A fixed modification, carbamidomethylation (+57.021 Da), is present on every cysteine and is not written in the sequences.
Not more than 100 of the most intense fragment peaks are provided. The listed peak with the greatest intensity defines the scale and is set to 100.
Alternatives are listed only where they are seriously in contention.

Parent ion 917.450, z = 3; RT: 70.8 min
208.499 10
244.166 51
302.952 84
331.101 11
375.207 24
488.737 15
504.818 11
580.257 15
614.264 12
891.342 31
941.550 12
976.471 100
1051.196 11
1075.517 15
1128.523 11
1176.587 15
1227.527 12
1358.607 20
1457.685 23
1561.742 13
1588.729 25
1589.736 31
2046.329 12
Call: LSQNQNNYQISGNLTVPWITGCSR
Estimated probability: 0.60
Lower-ranked matches: something else - 0.40
Measured neutral mass: 2749.328 Da
Peak identities: 488.737 y8++ | 580.257 y5 | 976.471 y8 | 1075.517 y9 | 1176.587 y10

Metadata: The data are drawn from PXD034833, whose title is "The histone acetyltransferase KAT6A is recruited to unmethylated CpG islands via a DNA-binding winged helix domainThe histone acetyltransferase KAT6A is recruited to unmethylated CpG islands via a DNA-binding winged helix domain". The origin of the sample is Homo sapiens. The sample: strain: HEK293; material: cells; extract: FLAG immunoprecipitation. Protease used: trypsin. Fragmentation was carried out by HCD, with Q Exactive HF as the instrument.